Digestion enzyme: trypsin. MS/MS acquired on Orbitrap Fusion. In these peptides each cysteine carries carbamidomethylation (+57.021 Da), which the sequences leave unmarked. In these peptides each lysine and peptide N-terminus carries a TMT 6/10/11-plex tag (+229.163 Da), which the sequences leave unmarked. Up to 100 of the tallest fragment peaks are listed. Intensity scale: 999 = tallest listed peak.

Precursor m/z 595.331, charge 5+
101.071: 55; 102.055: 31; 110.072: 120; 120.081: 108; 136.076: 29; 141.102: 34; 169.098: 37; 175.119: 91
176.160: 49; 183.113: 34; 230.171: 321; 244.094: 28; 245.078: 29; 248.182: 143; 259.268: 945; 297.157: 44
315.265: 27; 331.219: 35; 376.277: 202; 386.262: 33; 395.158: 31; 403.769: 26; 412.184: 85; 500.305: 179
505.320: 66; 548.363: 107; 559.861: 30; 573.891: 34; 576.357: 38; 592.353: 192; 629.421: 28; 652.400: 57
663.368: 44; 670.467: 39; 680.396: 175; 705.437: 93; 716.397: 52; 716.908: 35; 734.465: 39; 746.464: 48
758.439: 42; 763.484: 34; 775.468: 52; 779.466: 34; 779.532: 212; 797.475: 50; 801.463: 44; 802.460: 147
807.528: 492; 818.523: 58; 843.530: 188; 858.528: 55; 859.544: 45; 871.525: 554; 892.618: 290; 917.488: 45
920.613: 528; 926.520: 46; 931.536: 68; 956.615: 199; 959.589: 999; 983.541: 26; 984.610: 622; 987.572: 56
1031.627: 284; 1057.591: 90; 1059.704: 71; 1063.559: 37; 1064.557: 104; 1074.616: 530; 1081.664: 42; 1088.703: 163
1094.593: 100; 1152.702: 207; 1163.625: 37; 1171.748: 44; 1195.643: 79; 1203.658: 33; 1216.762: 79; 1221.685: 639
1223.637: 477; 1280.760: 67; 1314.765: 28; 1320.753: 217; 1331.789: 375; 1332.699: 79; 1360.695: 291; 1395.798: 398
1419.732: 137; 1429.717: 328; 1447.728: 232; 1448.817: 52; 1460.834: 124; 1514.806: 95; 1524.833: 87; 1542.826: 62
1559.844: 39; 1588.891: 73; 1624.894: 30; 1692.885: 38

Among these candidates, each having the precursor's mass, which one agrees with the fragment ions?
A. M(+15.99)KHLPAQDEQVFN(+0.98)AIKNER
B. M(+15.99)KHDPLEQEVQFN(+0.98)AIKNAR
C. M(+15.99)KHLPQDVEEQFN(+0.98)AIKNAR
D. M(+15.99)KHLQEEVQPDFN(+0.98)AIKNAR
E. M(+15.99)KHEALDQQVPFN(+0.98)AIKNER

Final answer: A, M(+15.99)KHLPAQDEQVFN(+0.98)AIKNER.

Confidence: near certain
Peak labels: immonium Q 101.071; immonium E 102.055; immonium H 110.072; immonium F 120.081; y1 175.119; intact tag 230.171; int. PAQ 297.157; int. PAQD 412.184; b2-CH4SO 670.467; y10-NH3++ 716.397; b2 734.465; y4-NH3 758.439; y4 775.468; b3-CH4SO 807.528; a3 843.530; b3 871.525; b4-CH4SO 920.613; a4 956.615; y6 959.589; b4 984.610; y7-NH3 1057.591; y7 1074.616; b5 1081.664; b6-CH4SO 1088.703; b6 1152.702; b7-CH4SO 1216.762; y8 1221.685; b7 1280.760; y9 1320.753; b8-CH4SO 1331.789; b8 1395.798; y10 1448.817; b9-CH4SO 1460.834; b9 1524.833; y11-H2O 1559.844; b10-CH4SO 1588.891; y12 1692.885